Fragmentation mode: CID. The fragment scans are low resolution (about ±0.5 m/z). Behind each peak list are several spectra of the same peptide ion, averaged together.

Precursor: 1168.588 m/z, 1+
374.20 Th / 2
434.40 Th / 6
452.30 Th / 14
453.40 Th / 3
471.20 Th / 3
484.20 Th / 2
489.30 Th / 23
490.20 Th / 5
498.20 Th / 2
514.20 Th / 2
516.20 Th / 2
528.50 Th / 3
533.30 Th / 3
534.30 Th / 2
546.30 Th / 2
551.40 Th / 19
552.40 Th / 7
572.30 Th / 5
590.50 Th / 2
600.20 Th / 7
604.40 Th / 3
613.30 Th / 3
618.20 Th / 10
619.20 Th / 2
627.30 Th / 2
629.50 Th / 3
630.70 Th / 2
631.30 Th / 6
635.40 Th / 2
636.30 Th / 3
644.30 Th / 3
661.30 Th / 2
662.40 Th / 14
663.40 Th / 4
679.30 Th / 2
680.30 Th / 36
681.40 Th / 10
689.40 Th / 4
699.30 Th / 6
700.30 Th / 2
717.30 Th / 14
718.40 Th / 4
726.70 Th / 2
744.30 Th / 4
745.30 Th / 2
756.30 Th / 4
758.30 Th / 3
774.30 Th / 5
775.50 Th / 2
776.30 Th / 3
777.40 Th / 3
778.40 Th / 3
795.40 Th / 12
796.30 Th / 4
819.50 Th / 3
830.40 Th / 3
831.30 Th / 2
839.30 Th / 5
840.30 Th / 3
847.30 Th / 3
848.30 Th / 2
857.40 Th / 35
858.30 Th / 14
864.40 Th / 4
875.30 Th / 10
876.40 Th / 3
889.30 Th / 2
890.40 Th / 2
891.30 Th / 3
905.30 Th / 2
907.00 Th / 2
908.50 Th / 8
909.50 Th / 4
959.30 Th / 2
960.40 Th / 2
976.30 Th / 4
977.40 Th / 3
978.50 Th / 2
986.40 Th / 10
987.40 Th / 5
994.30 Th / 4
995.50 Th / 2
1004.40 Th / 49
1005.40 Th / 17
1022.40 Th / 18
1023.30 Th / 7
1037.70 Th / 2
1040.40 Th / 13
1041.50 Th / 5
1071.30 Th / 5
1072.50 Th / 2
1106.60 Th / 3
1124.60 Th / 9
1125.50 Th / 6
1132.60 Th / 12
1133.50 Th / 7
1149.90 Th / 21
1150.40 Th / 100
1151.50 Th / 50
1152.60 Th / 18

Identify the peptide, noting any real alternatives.
1) PYIDEVGTFK | near certain, 99%

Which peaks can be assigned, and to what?
452.30: y4, 551.40: y5, 680.30: y6, 795.40: y7, 908.50: y8, 489.30: b4, 618.20: b5, 717.30: b6, 875.30: b8, 1022.40: b9, 662.40: y6-18, 857.40: b8-18, 1004.40: b9-18, 1150.40: precursor-18, 453.40: y4 M+1, 490.20: b4 M+1, 552.40: y5 M+1, 619.20: b5 M+1, 663.40: y6-18 M+1, 681.40: y6 M+1, 718.40: b6 M+1, 796.30: y7 M+1, 858.30: b8-18 M+1, 876.40: b8 M+1, 909.50: y8 M+1, 1005.40: b9-18 M+1, 1023.30: b9 M+1